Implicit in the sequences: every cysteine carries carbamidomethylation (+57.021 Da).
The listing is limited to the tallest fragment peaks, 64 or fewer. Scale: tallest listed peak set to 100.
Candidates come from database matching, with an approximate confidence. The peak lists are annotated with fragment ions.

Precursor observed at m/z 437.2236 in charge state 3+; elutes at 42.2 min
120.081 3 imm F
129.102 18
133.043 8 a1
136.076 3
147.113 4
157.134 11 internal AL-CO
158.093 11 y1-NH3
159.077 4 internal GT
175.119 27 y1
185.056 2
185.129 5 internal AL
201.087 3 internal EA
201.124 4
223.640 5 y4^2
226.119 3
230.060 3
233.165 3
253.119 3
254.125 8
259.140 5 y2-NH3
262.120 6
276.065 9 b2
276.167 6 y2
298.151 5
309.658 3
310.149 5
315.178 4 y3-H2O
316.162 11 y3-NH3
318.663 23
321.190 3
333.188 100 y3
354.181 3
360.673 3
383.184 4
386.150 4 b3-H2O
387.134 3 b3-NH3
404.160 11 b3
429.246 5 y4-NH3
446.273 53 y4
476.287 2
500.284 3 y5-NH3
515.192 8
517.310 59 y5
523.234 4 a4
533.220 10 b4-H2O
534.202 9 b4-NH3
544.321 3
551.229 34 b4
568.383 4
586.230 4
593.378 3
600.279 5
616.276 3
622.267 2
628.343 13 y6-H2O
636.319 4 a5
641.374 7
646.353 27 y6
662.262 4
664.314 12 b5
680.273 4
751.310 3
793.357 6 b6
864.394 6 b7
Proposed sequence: CDKFIEALGTR - very high
Matched intensity: 75%
Cleavages seen: 9 of 10
Species: Sulfurospirillum multivorans

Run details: The study's record names Sulfurospirillum multivorans and Sulfurospirillum cavolei NBRC 109482. Sample conditions: material: cells; extract: crude extract, short SDS gel cleanup. The digestion used trypsin. Spectra were acquired by HCD fragmentation; the instrument was Orbitrap Fusion.